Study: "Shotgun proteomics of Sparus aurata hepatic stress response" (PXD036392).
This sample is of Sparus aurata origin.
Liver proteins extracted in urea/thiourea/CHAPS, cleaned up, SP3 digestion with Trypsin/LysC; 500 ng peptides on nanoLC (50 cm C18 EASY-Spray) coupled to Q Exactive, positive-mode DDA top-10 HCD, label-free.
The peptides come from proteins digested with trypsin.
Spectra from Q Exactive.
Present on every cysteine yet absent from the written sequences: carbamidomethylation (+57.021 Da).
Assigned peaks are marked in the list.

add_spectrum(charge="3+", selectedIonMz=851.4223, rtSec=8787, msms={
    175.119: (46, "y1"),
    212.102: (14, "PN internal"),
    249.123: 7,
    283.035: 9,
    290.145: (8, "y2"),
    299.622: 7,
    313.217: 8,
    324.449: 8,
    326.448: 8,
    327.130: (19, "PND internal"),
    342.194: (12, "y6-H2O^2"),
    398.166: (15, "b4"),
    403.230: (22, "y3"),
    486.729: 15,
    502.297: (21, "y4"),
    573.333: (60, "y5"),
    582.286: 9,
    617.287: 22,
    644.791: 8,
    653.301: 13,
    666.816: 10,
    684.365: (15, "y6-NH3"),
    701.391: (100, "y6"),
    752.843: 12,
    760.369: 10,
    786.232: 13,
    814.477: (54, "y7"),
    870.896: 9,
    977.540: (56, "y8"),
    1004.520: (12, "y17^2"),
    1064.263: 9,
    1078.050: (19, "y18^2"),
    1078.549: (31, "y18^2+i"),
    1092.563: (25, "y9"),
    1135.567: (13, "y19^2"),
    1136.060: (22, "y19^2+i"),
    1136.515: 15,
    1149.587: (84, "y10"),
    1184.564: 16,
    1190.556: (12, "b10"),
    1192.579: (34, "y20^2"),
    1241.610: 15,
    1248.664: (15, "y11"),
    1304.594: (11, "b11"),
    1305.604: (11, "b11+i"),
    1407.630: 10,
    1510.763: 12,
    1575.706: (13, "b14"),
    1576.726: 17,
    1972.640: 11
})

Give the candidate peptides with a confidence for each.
{"APNDFNLRDFNVGDYIQAVLDR": "secure, 99%"}